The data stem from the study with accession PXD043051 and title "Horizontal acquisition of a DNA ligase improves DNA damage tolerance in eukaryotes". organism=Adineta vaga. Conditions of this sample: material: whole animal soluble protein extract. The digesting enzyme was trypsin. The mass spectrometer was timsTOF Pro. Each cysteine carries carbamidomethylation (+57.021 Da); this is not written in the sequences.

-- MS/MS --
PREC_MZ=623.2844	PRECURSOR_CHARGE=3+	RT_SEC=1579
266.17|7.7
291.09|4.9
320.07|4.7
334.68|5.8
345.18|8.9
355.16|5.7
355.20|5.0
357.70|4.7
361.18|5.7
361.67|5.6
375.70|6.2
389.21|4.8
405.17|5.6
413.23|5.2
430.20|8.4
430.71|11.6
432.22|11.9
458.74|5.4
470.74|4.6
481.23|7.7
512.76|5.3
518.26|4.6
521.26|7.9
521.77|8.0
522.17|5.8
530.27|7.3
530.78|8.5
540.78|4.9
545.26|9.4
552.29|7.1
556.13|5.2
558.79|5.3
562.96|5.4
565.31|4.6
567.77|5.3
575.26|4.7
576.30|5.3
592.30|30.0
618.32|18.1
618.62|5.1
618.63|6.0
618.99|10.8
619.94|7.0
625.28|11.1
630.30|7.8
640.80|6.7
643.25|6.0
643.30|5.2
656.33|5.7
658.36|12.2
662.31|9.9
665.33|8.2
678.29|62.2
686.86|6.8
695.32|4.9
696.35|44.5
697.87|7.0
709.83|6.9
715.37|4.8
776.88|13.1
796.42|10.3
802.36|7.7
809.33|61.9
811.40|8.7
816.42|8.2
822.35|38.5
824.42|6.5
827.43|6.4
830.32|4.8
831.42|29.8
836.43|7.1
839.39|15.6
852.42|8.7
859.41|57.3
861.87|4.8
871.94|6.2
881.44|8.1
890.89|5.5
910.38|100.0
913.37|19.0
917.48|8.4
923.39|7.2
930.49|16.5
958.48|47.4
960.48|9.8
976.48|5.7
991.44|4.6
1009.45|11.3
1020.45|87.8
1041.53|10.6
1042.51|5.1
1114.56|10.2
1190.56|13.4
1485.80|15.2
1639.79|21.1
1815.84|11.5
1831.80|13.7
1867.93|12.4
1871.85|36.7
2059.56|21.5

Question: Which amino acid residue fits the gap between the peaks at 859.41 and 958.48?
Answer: Observed 99.07, residue mass 99.07, matched to valine (V).

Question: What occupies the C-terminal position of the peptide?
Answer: K (lysine).

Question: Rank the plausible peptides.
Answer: KHFGPEYVTMCEQNK (confidence 0.99)

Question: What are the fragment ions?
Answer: 266.17 is b2 | 389.21 is y3 | 405.17 is y6^2 | 413.23 is b3 | 470.74 is b8-H2O^2 | 518.26 is y4 | 521.26 is b9-H2O^2 | 521.77 is b9-H2O^2+i | 522.17 is internal TMCE | 530.27 is b9^2 | 530.78 is b9^2+i | 678.29 is y5 | 696.35 is b6 | 809.33 is y6 | 831.42 is a7 | 859.41 is b7 | 861.87 is y14-NH3^2 | 910.38 is y7 | 930.49 is a8 | 958.48 is b8 | 991.44 is y8-H2O | 1009.45 is y8 | 1041.53 is b9-H2O | 1042.51 is b9-NH3 | 1190.56 is b10